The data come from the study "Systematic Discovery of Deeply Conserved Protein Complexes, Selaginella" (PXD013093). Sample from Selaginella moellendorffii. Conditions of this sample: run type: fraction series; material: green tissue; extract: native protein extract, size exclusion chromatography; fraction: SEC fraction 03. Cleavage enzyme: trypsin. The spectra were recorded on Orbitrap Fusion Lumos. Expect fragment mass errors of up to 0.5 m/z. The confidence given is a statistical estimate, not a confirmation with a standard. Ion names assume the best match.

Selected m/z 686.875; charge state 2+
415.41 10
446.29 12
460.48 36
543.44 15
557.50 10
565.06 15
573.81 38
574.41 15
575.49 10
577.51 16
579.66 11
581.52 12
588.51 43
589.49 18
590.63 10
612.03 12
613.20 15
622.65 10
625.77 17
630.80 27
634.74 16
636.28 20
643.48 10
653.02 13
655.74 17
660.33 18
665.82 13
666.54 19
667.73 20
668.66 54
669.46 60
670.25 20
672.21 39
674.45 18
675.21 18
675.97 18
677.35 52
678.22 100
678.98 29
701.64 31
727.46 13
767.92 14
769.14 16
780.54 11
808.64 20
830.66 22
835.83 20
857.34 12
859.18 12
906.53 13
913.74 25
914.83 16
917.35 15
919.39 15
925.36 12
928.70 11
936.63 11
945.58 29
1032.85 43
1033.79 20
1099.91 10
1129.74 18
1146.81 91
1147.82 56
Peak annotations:
460.48	y4
543.44	b5
573.81	y10^2+
588.51	y5
589.49	y5 isotope
678.22	prec-H2O^2+
701.64	y6
830.66	y7
913.74	b8
914.83	b8 isotope
945.58	y8
1032.85	y9
1033.79	y9 isotope
1099.91	b10
1129.74	y10-NH3
1146.81	y10
1147.82	y10 isotope
First choice: IINSDEIQSVVR
Probability: 99%
Next best: none close
PTMs: none; Share of listed intensity explained: 42%; Bond coverage: 8 of 11; Precursor neutral mass: 1371.735 Da; Order not fixed by the main ion series: S9-V10, V11-R12